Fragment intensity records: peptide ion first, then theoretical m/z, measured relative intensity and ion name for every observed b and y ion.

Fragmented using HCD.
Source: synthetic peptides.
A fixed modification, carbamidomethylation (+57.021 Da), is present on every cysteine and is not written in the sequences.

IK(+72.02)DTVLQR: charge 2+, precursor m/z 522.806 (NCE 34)
(175.1190,97) y1|(303.1775,48) y2|(314.2074,143) b2|(416.2616,101) y3|(429.2344,51) b3|(466.2640,70) y7++|
(515.3300,769) y4|(530.2820,11) b4|(616.3777,295) y5|(629.3505,10) b5|(731.4046,999) y6|(931.5207,581) y7

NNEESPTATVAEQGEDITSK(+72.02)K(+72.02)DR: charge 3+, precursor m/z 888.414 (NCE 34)
(175.1190,931) y1|(229.0931,279) b2|(290.1459,252) y2|(358.1357,137) b3|(490.2620,355) y3|(777.4101,524) y5|
(878.4578,999) y6|(991.5419,265) y7|(1106.5688,378) y8|(1235.6113,314) y9|(1292.6328,433) y10|(1549.7340,154) y12

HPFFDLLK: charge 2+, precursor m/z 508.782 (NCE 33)
(147.1128,999) y1|(235.1190,877) b2|(260.1969,335) y2|(373.2809,343) y3|(382.1874,67) b3|(440.2524,408) y7++|
(488.3079,131) y4|(635.3763,386) y5|(644.2827,301) b5|(757.3668,366) b6|(782.4447,408) y6|(870.4509,93) b7|
(879.4974,939) y7

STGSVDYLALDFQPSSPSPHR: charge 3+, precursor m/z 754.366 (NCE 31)
(175.1190,726) y1|(189.0870,368) b2|(205.1190,20) y3++|(246.1084,288) b3|(297.1613,68) y5++|(333.1405,174) b4|
(409.2306,204) y3|(432.7198,297) y8++|(547.2358,49) b6|(570.2833,209) y10++|(593.3154,301) y5|(627.7968,60) y11++|
(680.3475,75) y6|(710.2991,232) b7|(767.3795,353) y7|(823.3832,57) b8|(864.4323,999) y8|(894.4203,142) b9|
(992.4908,234) y9|(1037.0055,76) y19++|(1122.5314,92) b11|(1139.5592,230) y10|(1254.5862,176) y11|(1367.6703,85) y12|
(1438.7074,62) y13|(1551.7914,29) y14

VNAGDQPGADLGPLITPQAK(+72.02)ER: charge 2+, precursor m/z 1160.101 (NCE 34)
(175.1190,280) y1|(214.1186,155) b2|(285.1557,101) b3|(304.1616,55) y2|(342.1772,33) b4|(457.2041,113) b5|
(504.2776,76) y3|(575.3148,90) y4|(585.2627,113) b6|(703.3734,52) y5|(800.4261,999) y6|(867.9729,110) y16++|
(901.4738,981) y7|(1014.5579,169) y8|(1127.6418,48) y9|(1224.6947,624) y10|(1281.7162,900) y11|(1394.8002,454) y12|
(1509.8271,229) y13|(1580.8643,64) y14|(1637.8857,82) y15|(1734.9385,610) y16

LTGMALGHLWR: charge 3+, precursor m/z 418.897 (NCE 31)
(175.1190,293) y1|(215.1390,317) b2|(272.1605,183) b3|(306.1743,175) y4++|(334.6850,193) y5++|(361.1983,495) y2|
(391.2270,337) y6++|(403.2010,29) b4|(426.7456,380) y7++|(474.2823,309) y3|(492.2658,129) y8++|(520.7766,456) y9++|
(571.3004,287) y10++|(587.3221,2) b6|(611.3412,291) y4|(668.3627,999) y5|(781.4025,12) b8|(781.4468,402) y6|
(852.4839,482) y7|(983.5244,41) y8

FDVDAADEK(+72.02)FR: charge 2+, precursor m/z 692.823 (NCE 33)
(175.1190,234) y1|(263.1026,599) b2|(322.1874,89) y2|(362.1711,52) b3|(477.1980,78) b4|(512.2407,33) y8++|
(522.3035,145) y3|(548.2351,31) b5|(651.3461,377) y4|(766.3730,450) y5|(837.4101,606) y6|(908.4472,671) y7|
(1023.4742,999) y8|(1122.5426,317) y9|(1237.5696,189) y10

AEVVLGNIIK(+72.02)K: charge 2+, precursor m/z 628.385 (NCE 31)
(147.1128,214) y1|(201.0870,999) b2|(300.1554,837) b3|(344.2236,5) y5++|(347.2289,275) y2|(399.2238,269) b4|
(429.2764,38) y7++|(460.3130,143) y3|(512.3079,81) b5|(528.3448,11) y9++|(573.3970,22) y4|(687.4399,51) y5|
(744.4614,541) y6|(796.4564,33) b8|(857.5455,607) y7|(956.6139,408) y8|(1055.6823,73) y9

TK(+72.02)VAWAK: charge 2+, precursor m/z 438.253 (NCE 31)
(147.1128,999) y1|(218.1499,739) y2|(302.1711,860) b2|(387.7291,22) y6++|(401.2395,225) b3|(404.2292,933) y3|
(472.2766,81) b4|(475.2664,455) y4|(574.3348,878) y5|(729.3930,12) b6|(774.4509,80) y6